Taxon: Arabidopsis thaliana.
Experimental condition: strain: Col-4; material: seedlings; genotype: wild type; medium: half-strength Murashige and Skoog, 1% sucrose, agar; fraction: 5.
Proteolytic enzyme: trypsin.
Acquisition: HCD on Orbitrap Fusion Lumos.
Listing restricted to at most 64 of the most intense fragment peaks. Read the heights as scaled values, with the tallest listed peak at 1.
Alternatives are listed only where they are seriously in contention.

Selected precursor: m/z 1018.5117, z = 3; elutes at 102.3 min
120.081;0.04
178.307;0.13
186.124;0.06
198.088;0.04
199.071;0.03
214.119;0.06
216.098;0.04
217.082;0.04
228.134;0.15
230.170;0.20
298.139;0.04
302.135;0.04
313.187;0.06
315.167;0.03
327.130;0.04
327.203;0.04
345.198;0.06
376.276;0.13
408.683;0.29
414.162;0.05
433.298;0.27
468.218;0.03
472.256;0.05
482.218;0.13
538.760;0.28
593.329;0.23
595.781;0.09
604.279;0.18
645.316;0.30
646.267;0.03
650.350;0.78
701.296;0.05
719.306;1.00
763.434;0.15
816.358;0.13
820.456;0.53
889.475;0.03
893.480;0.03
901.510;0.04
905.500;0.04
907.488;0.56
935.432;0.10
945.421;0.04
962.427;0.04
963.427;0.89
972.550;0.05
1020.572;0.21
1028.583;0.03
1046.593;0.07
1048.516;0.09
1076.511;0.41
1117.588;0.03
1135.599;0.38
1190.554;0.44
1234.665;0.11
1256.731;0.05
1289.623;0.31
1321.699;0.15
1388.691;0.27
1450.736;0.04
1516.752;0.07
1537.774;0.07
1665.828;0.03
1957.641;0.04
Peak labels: 120.081 [Imm-F] | 186.124 [int NV-CO] | 198.088 [int QS-H2O] | 199.071 [int SE-H2O] | 214.119 [int NV] | 216.098 [int QS] | 217.082 [int SE] | 228.134 [int IN] | 230.170 [tag ion] | 302.135 [int SVD] | 313.187 [int NVV] | 315.167 [int VQS] | 327.203 [int INV] | 345.198 [b1] | 376.276 [y1] | 433.298 [y2] | 472.256 [int PFIN] | 593.329 [y3] | 604.279 [b4] | 650.350 [y4] | 701.296 [b5-H2O] | 719.306 [b5] | 763.434 [y5] | 816.358 [b6] | 820.456 [y6] | 889.475 [y7-H2O] | 907.488 [y7] | 935.432 [a7] | 945.421 [b7-H2O] | 963.427 [b7] | 1020.572 [y8] | 1048.516 [a8] | 1076.511 [b8] | 1117.588 [y9-H2O] | 1135.599 [y9] | 1190.554 [b9] | 1234.665 [y10] | 1289.623 [b10] | 1321.699 [y11] | 1388.691 [b11] | 1450.736 [y12] | 1516.752 [b12] | 1537.774 [y13] | 1665.828 [y14]
Best hit: (tmt)-DGSDDPFINVVQSESVDLSGLGC(cam)GK(tmt) (99%)
Modifications: a TMT 6/10/11-plex tag on the N-terminus, carbamidomethylation on C23 and a TMT 6/10/11-plex tag on K25
Precursor mass error: +2.2 ppm
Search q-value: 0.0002
Precursor neutral mass: 3052.513 Da
Order taken from the database: G2-D4